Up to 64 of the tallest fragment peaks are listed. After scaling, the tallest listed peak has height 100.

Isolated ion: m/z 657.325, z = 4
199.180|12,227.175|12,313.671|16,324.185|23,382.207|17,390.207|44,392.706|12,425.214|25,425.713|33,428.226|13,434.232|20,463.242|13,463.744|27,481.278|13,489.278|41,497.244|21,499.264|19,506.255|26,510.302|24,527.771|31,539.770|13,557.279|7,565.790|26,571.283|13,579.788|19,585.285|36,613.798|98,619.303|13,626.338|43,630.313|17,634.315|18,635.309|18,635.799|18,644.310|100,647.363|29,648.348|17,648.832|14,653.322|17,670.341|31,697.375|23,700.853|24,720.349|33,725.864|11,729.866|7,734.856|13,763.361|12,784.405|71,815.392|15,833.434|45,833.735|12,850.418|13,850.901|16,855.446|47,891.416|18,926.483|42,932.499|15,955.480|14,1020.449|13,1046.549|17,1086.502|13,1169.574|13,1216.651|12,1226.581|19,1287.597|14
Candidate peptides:
1. KGGPGLHYGGSFELGN[Deamidated]GAAASAHVSQR (very high)
PTMs: deamidation on N16
Monoisotopic mass: 2625.2684 Da
Bonds covered: 17 of 26
Organism: Paracoccus denitrificans
Observed mass: 2625.271 Da
Fragment assignments:
313.671	y5++
324.185	b7++
390.207	y3+
392.706	y7++
425.713	b9-NH3++
428.226	y8++
434.232	b9++
463.744	y9++
489.278	y4+
497.244	b11-H2O++
499.264	y10++
506.255	b11++
510.302	b6+
527.771	y11++
571.283	b12-NH3++
579.788	b12++
585.285	y12++
613.798	y13++
626.338	y5+
635.309	b13-H2O++
635.799	b13-NH3++
644.310	b13++
647.363	b7+
670.341	y14++
697.375	y6+
700.853	b14++
720.349	b15-H2O++
725.864	y15-H2O++
734.856	y15++
784.405	y7+
815.392	b17++
850.418	b9-NH3+
850.901	b18++
855.446	y8+
926.483	y9+
1169.574	y12+
1226.581	y13+
1287.597	b13+

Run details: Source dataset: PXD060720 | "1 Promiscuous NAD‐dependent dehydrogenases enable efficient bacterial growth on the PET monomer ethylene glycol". Organism of origin: Paracoccus denitrificans SD1. Experimental condition: material: cells. The peptides come from proteins digested with trypsin. Instrument and fragmentation method: Orbitrap Exploris 480, HCD.